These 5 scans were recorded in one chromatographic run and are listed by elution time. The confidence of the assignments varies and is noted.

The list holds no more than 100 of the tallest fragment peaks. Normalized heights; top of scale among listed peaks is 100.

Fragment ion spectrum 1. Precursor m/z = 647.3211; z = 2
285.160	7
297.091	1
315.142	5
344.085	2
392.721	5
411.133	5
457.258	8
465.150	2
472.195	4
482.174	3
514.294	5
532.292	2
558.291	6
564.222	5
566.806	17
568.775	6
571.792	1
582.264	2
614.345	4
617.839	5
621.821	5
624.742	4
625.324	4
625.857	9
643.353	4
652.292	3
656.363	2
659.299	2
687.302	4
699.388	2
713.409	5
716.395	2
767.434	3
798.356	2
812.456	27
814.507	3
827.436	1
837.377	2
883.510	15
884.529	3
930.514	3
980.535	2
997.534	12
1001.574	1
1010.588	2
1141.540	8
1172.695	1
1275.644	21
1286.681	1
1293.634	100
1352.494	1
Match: IKSAGGQAVANYD (confidence 99%)
Backbone bonds with an ion: 6 of 12
Neutral mass: 1292.628 Da
Peaks accounted for:
y4-NH3	465.150
b6	514.294
y5-NH3	564.222
b12-H2O++	571.792
y12-NH3++	582.264
b7-NH3	625.324
y6	652.292
b9	812.456
y8	837.377
b10	883.510
b11	997.534
precursor	1293.634

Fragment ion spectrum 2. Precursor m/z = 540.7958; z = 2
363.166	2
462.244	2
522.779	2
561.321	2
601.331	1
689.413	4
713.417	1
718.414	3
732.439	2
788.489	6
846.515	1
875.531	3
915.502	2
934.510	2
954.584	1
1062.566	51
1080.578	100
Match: [+42.0106]-YSVKVVKSE (confidence 35%) or none of these (confidence 65%)
Neutral mass: 1079.577 Da
Peaks accounted for:
y5	561.321
b5-H2O	601.331
y6	689.413
b6	718.414
y7	788.489
b7	846.515
y8	875.531

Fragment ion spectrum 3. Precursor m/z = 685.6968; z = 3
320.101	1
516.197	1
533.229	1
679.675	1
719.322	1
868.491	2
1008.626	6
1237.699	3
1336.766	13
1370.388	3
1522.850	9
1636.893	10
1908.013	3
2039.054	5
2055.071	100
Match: FGDVNWVNDPAVVRKNPK (confidence 90%)
Backbone bonds with an ion: 7 of 17
Neutral mass: 2054.069 Da
Peaks accounted for:
b5	533.229
b6	719.322
y15++	868.491
y9	1008.626
y11	1237.699
y12	1336.766
y13	1522.850
y14	1636.893
y17	1908.013
precursor	2055.071

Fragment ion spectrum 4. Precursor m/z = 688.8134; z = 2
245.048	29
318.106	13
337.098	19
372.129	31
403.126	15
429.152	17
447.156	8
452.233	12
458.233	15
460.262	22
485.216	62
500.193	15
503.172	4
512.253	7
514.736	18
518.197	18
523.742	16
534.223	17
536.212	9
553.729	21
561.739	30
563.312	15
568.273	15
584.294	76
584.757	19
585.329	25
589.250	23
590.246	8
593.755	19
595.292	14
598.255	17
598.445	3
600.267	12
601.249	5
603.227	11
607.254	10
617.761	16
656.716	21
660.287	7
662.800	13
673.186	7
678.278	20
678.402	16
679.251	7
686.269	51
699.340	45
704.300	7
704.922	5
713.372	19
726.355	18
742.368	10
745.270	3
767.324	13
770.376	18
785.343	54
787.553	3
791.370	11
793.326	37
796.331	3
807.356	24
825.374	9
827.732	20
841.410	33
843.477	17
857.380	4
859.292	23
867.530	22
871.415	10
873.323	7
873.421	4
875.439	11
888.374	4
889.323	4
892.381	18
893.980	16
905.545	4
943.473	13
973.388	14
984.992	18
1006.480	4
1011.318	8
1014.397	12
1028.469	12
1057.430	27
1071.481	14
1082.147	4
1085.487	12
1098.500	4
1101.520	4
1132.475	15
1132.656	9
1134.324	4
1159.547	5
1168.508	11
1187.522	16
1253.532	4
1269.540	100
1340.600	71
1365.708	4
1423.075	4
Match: DQQLVDAADETTA (confidence 99%)
Backbone bonds with an ion: 6 of 12
Neutral mass: 1375.612 Da
Peaks accounted for:
y5	536.212
b5	584.294
y6-H2O	589.250
y6	607.254
y7-H2O	660.287
b6	699.340
b7	770.376
y8	793.326
b8	841.410
y9	892.381
b10	1085.487
b11-H2O	1168.508
b12-H2O	1269.540

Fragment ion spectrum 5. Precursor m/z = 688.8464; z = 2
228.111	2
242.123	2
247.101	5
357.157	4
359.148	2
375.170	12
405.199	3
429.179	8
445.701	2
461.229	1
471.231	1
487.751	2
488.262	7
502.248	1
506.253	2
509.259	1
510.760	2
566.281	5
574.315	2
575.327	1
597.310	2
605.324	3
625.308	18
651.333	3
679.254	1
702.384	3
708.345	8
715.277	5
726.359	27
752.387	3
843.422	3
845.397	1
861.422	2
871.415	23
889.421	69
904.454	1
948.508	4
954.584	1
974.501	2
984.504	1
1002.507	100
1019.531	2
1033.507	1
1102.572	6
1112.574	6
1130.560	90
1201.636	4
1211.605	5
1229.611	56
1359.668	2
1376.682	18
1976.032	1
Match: GHYAPVTYIQVE (confidence 99%)
Backbone bonds with an ion: 8 of 11
Neutral mass: 1375.678 Da
Peaks accounted for:
y4	488.262
a6	597.310
b6	625.308
y5	651.333
PVTYIQ internal	702.384
b7-H2O	708.345
b7	726.359
y6	752.387
a8	861.422
b8-H2O	871.415
b8	889.421
y8	948.508
a9	974.501
b9-H2O	984.504
b9	1002.507
y9	1019.531
a10	1102.572
b10-H2O	1112.574
b10	1130.560
a11	1201.636
b11-H2O	1211.605
b11	1229.611
precursor	1376.682

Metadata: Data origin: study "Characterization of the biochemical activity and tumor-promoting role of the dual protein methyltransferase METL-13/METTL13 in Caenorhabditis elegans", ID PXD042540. The specimen is from Caenorhabditis elegans. The protein sample was treated with Glu-C for digestion.